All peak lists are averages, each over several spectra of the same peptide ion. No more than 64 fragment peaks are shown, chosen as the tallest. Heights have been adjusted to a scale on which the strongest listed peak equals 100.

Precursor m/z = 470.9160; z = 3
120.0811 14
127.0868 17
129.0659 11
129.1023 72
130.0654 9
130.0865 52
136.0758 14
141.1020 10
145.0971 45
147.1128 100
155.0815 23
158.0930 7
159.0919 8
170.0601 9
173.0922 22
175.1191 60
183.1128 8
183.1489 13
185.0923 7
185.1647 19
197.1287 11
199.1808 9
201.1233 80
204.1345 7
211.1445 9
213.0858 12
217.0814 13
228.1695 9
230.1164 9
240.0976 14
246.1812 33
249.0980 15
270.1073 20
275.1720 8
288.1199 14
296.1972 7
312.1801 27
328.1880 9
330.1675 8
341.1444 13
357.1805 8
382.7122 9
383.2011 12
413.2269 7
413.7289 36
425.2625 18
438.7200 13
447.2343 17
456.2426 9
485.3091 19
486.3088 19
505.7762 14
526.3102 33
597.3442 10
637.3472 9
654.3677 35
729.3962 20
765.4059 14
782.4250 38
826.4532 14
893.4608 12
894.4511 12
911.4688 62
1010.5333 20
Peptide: ATDLVEQQTLHR
Certainty: high
Mods: none
Elemental formula: C59H99N19O21
Theoretical neutral mass: 1409.7263 Da
Share of listed intensity explained: 43%
Cleavages seen: 10 of 11
Order not shown by the fragments: A1-T2
What each peak is: a2 = 145.0971 | b2-H2O = 155.0815 | y1-NH3 = 158.0930 | b2 = 173.0922 | y1 = 175.1191 | int(TD) = 217.0814 | int(QT) = 230.1164 | b3-H2O = 270.1073 | b3 = 288.1199 | y2 = 312.1801 | int(DLV) = 328.1880 | int(TDL) = 330.1675 | int(VEQ) = 357.1805 | y6-H2O^2 = 382.7122 | y3 = 425.2625 | y7-H2O^2 = 447.2343 | y7^2 = 456.2426 | y8^2 = 505.7762 | y4 = 526.3102 | y5-NH3 = 637.3472 | y5 = 654.3677 | y6-NH3 = 765.4059 | y6 = 782.4250 | y7-H2O = 893.4608 | y7-NH3 = 894.4511 | y7 = 911.4688 | y8 = 1010.5333

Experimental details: The sample was sourced from Escherichia coli. Acquired with HCD fragmentation.